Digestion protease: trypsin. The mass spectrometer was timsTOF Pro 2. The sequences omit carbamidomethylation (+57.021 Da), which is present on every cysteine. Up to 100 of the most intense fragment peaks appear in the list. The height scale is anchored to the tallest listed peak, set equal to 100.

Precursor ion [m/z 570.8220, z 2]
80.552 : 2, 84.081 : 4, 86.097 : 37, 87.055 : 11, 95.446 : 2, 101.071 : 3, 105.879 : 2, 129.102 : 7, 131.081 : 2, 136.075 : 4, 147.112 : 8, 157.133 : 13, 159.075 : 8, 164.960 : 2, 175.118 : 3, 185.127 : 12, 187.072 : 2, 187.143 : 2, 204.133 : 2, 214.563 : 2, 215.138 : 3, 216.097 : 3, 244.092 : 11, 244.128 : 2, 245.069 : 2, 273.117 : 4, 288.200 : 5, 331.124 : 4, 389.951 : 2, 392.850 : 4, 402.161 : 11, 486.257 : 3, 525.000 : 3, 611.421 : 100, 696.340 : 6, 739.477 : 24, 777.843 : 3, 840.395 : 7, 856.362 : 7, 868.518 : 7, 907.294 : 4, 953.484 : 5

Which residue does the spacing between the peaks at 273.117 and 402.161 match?
The spacing comes out at 129.044. That corresponds to glutamate (E), residue mass 129.043.

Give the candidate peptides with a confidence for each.
ASNEQPIILR
Confidence: 0.99
Also possible: none in contention

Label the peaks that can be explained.
86.097 → Imm-L/I
87.055 → Imm-N
101.071 → Imm-Q
131.081 → a2
159.075 → b2
175.118 → y1
216.097 → internal NE-CO
244.092 → internal NE
273.117 → b3
288.200 → y2
331.124 → internal SNE
402.161 → b4
611.421 → y5
739.477 → y6
868.518 → y7

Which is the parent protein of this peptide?
VPS10 domain-containing protein (GSPATT00022510001, A0E222), residues 21 to 30 (not unique: other genes encoding it, 2).

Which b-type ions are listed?
b2, b3 and b4.

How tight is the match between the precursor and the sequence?
Taking 570.8222 as the calculated m/z, the error equals -0.4 ppm.

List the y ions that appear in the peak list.
y1, y2, y5, y6 and y7.